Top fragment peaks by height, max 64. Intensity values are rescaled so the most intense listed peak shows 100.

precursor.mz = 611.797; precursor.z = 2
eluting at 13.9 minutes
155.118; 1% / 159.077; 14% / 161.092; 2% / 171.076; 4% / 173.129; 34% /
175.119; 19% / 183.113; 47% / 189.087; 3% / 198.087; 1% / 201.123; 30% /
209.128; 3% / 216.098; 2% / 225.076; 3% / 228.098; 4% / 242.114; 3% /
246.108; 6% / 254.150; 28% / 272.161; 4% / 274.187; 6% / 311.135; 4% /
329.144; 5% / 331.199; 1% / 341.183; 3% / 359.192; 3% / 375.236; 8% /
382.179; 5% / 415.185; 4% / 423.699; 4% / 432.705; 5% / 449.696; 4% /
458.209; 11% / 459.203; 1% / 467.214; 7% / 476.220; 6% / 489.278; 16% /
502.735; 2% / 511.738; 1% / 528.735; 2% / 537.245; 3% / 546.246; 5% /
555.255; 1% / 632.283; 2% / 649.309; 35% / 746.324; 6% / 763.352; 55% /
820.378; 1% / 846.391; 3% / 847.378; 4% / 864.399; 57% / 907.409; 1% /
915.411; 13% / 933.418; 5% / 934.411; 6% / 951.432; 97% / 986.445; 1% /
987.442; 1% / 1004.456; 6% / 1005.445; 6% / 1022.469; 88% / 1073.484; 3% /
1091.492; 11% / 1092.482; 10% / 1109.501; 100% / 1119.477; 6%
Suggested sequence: ISASTNC(cam)NTVR - 0.99
Modifications: carbamidomethylation on C7 | Monoisotopic mass: 1221.5772 Da | Cleavages seen: 10 of 10 | Precursor neutral mass: 1221.579 Da | Order not shown by the fragments: none
Explained peaks: 159.08 int(SA); 161.09 int(ST-28); 171.08 int(ST-18); 173.13 a(2); 175.12 y(1); 183.11 b(2)-18; 189.09 int(ST); 198.09 int(TN-18); 201.12 b(2); 216.10 int(TN); 228.10 int(SAS-18); 246.11 int(SAS); 254.15 b(3)-18; 272.16 b(3); 274.19 y(2); 331.20 a(4); 341.18 b(4)-18; 359.19 b(4); 375.24 y(3); 382.18 y(6)(2+); 423.70 y(7)-18(2+); 432.71 y(7)(2+); 467.21 y(8)-18(2+); 476.22 y(8)(2+); 489.28 y(4); 502.74 y(9)-18(2+); 511.74 y(9)(2+); 546.25 y(10)-18(2+); 555.26 y(10)(2+); 632.28 y(5)-17; 649.31 y(5); 746.32 y(6)-17; 763.35 y(6); 846.39 y(7)-18; 847.38 y(7)-17; 864.40 y(7); 933.42 y(8)-18; 934.41 y(8)-17; 951.43 y(8); 1004.46 y(9)-18; 1005.45 y(9)-17; 1022.47 y(9); 1091.49 y(10)-18; 1092.48 y(10)-17; 1109.50 y(10)

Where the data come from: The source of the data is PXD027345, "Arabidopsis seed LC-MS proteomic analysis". Taxon: Arabidopsis thaliana. Enzyme: trypsin. Note that the data were acquired on Q Exactive HF with HCD fragmentation.